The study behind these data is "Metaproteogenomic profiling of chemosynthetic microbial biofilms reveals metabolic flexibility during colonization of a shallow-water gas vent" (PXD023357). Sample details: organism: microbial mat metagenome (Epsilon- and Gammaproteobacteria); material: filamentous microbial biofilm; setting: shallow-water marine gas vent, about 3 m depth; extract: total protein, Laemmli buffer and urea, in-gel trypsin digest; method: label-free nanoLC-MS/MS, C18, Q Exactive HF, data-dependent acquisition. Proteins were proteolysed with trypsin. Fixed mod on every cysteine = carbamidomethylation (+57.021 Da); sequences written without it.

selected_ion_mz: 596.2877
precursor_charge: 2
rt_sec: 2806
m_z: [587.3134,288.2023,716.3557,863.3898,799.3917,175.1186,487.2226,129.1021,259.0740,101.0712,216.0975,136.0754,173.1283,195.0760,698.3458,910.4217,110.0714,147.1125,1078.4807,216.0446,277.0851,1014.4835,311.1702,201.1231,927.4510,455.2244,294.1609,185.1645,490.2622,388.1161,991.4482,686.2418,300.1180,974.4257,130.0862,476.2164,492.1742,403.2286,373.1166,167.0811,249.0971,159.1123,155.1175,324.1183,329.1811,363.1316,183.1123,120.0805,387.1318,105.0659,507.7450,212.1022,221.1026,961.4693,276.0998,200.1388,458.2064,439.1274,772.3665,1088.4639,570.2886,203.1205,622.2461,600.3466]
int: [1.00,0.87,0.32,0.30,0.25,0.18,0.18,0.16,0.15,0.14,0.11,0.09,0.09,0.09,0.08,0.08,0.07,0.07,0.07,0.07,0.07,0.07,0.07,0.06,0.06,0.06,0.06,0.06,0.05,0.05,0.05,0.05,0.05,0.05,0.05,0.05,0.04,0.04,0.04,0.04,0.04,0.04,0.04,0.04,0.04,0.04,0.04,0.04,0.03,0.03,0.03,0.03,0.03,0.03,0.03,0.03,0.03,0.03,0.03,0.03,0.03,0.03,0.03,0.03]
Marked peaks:
mz,ion
175.1186,y1 +R
288.2023,y2 +L
403.2286,y3 +D
490.2622,y4 +S
587.3134,y5 +P
294.1609,y5^2
716.3557,y6 +E
863.3898,y7 +M[+15.9949]
991.4482,y8 +Q
1078.4807,y9 +S
201.1231,b2 +LS
329.1811,b3 +Q
476.2164,b4 +M[+15.9949]
570.2886,y5-NH3
698.3458,y6-H2O
799.3917,y7-CH4SO
927.4510,y8-CH4SO
974.4257,y8-NH3
487.2226,y8-H2O^2
1014.4835,y9-CH4SO
183.1123,b2-H2O
311.1702,b3-H2O
458.2064,b4-H2O
173.1283,a2
216.0975,internal SQ
259.0740,internal M[+15.9949]E-H2O
276.0998,internal QM[+15.9949]
277.0851,internal M[+15.9949]E
300.1180,internal PSD
363.1316,internal SQM[+15.9949]
492.1742,internal SQM[+15.9949]E
101.0712,Imm-Q
Assignment: LSQM[+15.9949]EPSDLR 0.99
Modifications: oxidation on M4; Formula: C48H82N14O19S; Calculated monoisotopic mass: 1190.5601 Da; Error: +0.6 ppm; Bond coverage: 9 of 9; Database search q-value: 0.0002